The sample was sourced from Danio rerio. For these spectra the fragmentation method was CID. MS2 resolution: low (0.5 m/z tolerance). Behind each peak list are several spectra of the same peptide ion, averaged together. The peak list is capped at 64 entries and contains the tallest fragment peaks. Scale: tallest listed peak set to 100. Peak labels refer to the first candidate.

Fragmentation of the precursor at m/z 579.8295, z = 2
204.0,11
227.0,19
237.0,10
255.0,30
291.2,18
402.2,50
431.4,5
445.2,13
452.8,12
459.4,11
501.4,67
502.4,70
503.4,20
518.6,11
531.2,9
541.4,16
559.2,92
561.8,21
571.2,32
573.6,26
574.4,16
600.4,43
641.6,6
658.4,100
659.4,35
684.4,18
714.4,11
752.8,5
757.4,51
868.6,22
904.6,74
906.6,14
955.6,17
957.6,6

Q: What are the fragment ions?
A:
204.0  y2
237.0  b2-18
255.0  b2
291.2  y3
402.2  b3
445.2  y5
452.8  y10^2
501.4  b4
502.4  y6
503.4  y6+i
541.4  y7-18
559.2  y7
571.2  prec-18^2
600.4  b5
641.6  y8-17
658.4  y8
659.4  y8+i
714.4  b7
757.4  y9
868.6  b9
904.6  y10
955.6  b10

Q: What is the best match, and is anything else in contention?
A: {"[+42.0106]-IVFVVGGPGSGK": 0.99}

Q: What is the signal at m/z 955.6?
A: At m/z 955.6 the ion is b10, which denotes the first 10 residues (IVFVVGGPGS), charge 1+.

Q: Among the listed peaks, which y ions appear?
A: y2, y3, y5, y6, y7, y8, y9 and y10.

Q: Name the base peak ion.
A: m/z 658.4 represents y8, namely the last 8 residues (VGGPGSGK), charge 1+.

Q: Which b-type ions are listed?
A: b2, b3, b4, b5, b7, b9 and b10.